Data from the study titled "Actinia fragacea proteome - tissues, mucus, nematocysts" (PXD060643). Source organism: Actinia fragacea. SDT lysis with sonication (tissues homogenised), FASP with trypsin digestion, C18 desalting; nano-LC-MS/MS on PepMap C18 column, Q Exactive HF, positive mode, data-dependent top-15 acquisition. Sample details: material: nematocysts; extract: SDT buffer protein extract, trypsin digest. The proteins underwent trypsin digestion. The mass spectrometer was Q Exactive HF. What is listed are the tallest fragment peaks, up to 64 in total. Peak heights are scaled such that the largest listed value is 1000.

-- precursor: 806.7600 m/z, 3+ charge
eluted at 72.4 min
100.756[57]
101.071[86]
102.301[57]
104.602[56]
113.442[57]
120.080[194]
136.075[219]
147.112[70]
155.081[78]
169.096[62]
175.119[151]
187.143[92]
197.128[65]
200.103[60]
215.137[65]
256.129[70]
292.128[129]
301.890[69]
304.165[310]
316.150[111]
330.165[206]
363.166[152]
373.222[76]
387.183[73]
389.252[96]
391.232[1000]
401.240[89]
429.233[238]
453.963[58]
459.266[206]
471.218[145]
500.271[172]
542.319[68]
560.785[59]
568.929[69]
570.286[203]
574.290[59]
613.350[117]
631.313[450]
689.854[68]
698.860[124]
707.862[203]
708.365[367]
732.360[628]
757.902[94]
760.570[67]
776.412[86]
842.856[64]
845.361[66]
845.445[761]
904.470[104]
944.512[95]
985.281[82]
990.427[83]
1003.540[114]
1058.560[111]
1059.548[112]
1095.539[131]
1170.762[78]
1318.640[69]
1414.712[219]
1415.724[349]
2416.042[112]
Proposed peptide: LTDVLAYQVPGTTNVLTGDNGIR with an M+1 precursor
How sure: 0.80
Other candidates: LTDVLAYQVPGTTN(+0.98)VLTGDNGIR (0.10)
The extra dalton could be deamidation or an isotope peak.
Observed mass: 2417.258 Da (M+1 peak)
Fragment assignments, assuming the first:
- 101.071: immonium Q
- 136.075: immonium Y
- 155.081: internal PG
- 175.119: y1
- 187.143: a2
- 197.128: b2-H2O
- 215.137: b2
- 256.129: internal PGT
- 292.128: internal YQ
- 316.150: internal TDV
- 330.165: b3
- 363.166: internal AYQ
- 387.183: internal LTGD
- 401.240: a4
- 429.233: b4
- 459.266: y4
- 471.218: internal PGTTN
- 542.319: b5
- 570.286: internal PGTTNV
- 574.290: y5
- 613.350: b6
- 631.313: y6
- 698.860: y14-H2O²⁺
- 707.862: y14²⁺
- 708.365: y14²⁺ isotope
- 732.360: y7
- 776.412: b7
- 845.445: y8
- 904.470: b8
- 944.512: y9
- 1003.540: b9
- 1058.560: y10
- 1414.712: y14
- 1415.724: y14 isotope